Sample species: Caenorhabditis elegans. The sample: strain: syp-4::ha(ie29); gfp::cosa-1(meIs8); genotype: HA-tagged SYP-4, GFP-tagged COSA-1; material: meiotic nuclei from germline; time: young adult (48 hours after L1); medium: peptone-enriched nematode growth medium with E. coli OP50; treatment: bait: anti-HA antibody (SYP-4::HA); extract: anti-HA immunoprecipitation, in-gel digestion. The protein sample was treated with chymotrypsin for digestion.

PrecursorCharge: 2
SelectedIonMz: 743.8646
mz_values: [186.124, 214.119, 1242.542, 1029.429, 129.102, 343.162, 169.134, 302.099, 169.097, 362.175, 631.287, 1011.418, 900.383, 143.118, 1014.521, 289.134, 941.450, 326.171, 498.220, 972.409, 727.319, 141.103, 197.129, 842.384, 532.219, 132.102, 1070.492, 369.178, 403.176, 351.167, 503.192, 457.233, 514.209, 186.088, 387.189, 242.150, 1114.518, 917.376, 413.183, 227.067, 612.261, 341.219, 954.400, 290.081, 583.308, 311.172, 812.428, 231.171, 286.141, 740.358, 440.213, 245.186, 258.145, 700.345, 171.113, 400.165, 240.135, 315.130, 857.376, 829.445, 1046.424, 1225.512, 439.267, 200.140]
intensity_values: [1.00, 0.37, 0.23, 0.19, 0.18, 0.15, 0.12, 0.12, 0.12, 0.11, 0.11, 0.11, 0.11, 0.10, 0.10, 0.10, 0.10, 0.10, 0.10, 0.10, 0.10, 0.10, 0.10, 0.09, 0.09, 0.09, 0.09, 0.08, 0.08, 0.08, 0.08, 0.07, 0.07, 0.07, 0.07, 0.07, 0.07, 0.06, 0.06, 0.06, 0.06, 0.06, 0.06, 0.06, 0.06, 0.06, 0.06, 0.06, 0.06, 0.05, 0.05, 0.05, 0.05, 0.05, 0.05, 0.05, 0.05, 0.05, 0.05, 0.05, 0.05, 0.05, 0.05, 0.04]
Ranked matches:
1. NVEC[Carbamidomethyl]KNPVEDGIL: 0.99
Mods: carbamidomethylation on C4
Formula: C62H103N17O23S
Precursor error: +0.9 ppm
Intensity explained: 51%
Bonds covered: 9 of 12
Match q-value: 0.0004
Species: Caenorhabditis elegans
Observed mass: 1485.715 Da
Stretches of unproven order: N1-V2, N6-P7, D10-G11
Peak identities: y1 (132.102), y2 (245.186), b2 (214.119), b3 (343.162), b4 (503.192), b5 (631.287), b7 (842.384), b8 (941.450), b9 (1070.492), b11 (1242.542), b6-H2O (727.319), b7-NH3 2+ (413.183), b11-NH3 (1225.512), a2 (186.124), DGI internal (286.141), EDG internal (302.099), NPV internal (311.172), PVE internal (326.171), C[Carbamidomethyl]KN internal (403.176), KNPV internal (439.267), NPVE internal (440.213), PVEDG internal (498.220), EC[Carbamidomethyl]KN internal (532.219)